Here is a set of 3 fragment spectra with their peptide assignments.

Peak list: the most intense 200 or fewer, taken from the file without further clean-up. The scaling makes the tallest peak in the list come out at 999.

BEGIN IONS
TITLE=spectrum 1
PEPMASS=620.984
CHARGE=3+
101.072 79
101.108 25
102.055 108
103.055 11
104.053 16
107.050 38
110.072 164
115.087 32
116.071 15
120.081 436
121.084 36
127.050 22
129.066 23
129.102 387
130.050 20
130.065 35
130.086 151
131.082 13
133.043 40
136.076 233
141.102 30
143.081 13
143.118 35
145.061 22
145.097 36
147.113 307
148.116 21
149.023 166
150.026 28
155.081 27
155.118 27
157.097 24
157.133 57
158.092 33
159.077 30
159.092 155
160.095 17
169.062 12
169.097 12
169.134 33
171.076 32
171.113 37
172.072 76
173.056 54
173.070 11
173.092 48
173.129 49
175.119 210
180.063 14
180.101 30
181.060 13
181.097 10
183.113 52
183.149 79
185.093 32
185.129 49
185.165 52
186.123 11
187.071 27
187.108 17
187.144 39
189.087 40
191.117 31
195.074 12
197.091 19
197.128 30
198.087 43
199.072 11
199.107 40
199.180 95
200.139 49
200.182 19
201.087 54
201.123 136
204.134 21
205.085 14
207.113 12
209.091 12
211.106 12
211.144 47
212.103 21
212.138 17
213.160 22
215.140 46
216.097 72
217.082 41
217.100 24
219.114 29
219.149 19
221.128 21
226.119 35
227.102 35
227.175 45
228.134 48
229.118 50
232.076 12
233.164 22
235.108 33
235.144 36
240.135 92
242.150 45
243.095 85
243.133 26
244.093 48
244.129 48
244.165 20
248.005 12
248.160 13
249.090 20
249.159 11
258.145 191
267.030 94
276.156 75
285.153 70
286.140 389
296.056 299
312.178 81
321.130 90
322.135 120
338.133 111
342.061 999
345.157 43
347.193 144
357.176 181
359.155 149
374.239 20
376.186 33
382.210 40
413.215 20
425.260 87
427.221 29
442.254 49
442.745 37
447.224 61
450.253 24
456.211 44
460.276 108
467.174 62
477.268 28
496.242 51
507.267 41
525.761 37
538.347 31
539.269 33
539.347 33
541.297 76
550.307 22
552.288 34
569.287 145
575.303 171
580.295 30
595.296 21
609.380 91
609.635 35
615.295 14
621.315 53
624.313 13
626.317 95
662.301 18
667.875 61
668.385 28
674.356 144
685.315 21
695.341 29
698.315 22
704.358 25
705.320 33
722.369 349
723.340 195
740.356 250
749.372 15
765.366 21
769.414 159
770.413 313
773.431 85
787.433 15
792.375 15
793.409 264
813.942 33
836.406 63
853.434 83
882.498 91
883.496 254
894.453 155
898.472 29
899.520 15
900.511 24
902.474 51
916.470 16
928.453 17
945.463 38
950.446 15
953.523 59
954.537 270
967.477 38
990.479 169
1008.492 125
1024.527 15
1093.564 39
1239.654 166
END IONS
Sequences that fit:
* KDDPIGNLNTAFDIAEK: 95%
Chemical formula: C81H129N21O29 | Precursor neutral mass: 1859.930 Da
Ion assignments: 101.11 is a1 | 102.06 is imm(E) | 120.08 is imm(F) | 121.08 is imm(F) 13C | 129.10 is y1-H2O | 130.09 is y1-NH3 | 147.11 is y1 | 148.12 is y1 13C | 171.08 is b3-H2O 2+ | 226.12 is b2-H2O | 227.10 is b2-NH3 | 244.13 is b2 | 258.15 is y2-H2O | 276.16 is y2 | 285.15 is b5 2+ | 347.19 is y3 | 359.16 is b3 | 376.19 is int(FDI) | 382.21 is int(PIGN) | 427.22 is b8 2+ | 447.22 is int(AFDI) | 456.21 is b4 | 460.28 is y4 | 496.24 is y9-NH3 2+ | 525.76 is b10-H2O 2+ | 541.30 is a5 | 552.29 is y10-H2O 2+ | 569.29 is b5 | 575.30 is y5 | 615.30 is precursor-NH3 3+ | 626.32 is b6 | 704.36 is y6-H2O | 722.37 is y6 | 723.34 is b7-NH3 | 740.36 is b7 | 749.37 is b14-NH3 2+ | 793.41 is y7 | 836.41 is b8-NH3 | 853.43 is b8 | 894.45 is y8 | 950.45 is b9-NH3 | 967.48 is b9 | 990.48 is y9-H2O | 1008.49 is y9

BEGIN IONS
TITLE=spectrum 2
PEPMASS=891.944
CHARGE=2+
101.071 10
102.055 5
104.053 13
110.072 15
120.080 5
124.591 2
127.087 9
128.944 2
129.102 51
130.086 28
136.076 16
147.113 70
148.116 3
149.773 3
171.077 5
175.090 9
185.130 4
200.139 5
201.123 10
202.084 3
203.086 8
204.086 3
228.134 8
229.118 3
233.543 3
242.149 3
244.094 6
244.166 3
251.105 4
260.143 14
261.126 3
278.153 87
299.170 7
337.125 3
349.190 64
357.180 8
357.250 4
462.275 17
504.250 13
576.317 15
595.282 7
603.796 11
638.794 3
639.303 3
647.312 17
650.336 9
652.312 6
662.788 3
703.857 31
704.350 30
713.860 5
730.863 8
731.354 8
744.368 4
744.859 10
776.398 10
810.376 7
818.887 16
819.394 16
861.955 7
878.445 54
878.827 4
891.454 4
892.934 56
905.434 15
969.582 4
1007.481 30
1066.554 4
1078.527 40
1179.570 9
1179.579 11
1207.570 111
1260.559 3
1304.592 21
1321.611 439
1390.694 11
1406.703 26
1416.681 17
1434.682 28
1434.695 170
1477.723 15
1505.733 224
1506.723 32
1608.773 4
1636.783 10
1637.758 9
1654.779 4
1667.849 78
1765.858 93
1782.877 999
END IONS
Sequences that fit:
* DLQHRLDEAENLAMK: 98%
Chemical formula: C74H123N23O26S | Precursor neutral mass: 1781.873 Da
Ion assignments: 101.07 is imm(Q) | 102.06 is imm(E) | 104.05 is imm(M) | 110.07 is imm(H) | 129.10 is y1-H2O | 130.09 is y1-NH3 | 147.11 is y1 | 148.12 is y1 13C | 175.09 is int(AM-CO) | 185.13 is int(LA) | 200.14 is int(NL-CO) | 201.12 is a2 | 203.09 is int(AM) | 228.13 is int(NL) | 229.12 is b2 | 242.15 is int(LQ) | 244.09 is int(EN) | 260.14 is y2-H2O | 261.13 is y2-NH3 | 278.15 is y2 | 299.17 is int(NLA) | 349.19 is y3 | 357.18 is b3 | 462.28 is y4 | 504.25 is b8 2+ | 576.32 is y5 | 595.28 is b10-H2O 2+ | 650.34 is b5 | 713.86 is y12 2+ | 744.37 is b13-H2O 2+ | 744.86 is b13-NH3 2+ | 776.40 is y7 | 810.38 is b14-NH3 2+ | 818.89 is b14 2+ | 819.39 is b14 2+ 13C | 878.45 is b7 | 905.43 is y8 | 1007.48 is b8 | 1078.53 is b9 | 1179.57 is a10 | 1207.57 is b10 | 1304.59 is b11-NH3 | 1321.61 is b11 | 1406.70 is a12 | 1416.68 is b12-H2O | 1434.70 is b12 | 1505.73 is b13 | 1608.77 is a14 | 1636.78 is b14 | 1667.85 is y14 | 1782.88 is precursor

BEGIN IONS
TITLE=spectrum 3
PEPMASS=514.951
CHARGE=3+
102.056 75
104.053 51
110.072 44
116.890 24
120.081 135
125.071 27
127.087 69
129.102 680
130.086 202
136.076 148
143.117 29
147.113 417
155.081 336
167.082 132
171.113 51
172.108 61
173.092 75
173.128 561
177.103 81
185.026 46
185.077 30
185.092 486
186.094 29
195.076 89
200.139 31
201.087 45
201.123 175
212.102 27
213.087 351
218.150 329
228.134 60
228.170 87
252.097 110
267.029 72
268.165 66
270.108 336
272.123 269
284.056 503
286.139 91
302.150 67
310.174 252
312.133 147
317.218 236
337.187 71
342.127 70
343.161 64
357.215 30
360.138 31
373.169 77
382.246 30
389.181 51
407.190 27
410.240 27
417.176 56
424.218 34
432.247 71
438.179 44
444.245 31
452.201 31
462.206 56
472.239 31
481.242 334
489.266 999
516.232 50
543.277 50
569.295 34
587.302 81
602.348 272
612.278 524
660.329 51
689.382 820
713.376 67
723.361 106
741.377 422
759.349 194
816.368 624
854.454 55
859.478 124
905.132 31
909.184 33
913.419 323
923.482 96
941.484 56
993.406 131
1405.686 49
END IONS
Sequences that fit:
* VKEETPGLSIGDVAK: 99%
Chemical formula: C67H115N17O24 | Precursor neutral mass: 1541.831 Da
Ion assignments: 102.06 is imm(E) | 129.10 is y1-H2O | 130.09 is y1-NH3 | 147.11 is y1 | 200.14 is y2-H2O | 201.12 is y2-NH3 | 218.15 is y2 | 228.17 is b2 | 268.17 is int(PGL) | 272.12 is int(GDV) | 286.14 is int(IGD) | 317.22 is y3 | 342.13 is int(EET-H2O) | 343.16 is int(GDVA) | 357.22 is b3 | 360.14 is int(EET) | 373.17 is int(SIGD) | 432.25 is y4 | 472.24 is y5-NH3 | 489.27 is y5 | 569.30 is b5-H2O | 587.30 is b5 | 602.35 is y6 | 689.38 is y7 | 713.38 is y14-H2O 2+ | 723.36 is b7-H2O | 741.38 is b7 | 854.45 is b8 | 859.48 is y9 | 923.48 is b9-H2O | 941.48 is b9

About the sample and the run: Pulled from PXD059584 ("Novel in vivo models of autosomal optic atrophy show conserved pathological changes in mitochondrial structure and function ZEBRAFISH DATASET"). The sample under study is from Danio rerio. Cleaved with trypsin. Spectra from Q Exactive. Peaks come from MaxQuant's processed lists, in which most multiply charged fragments are given as 1+.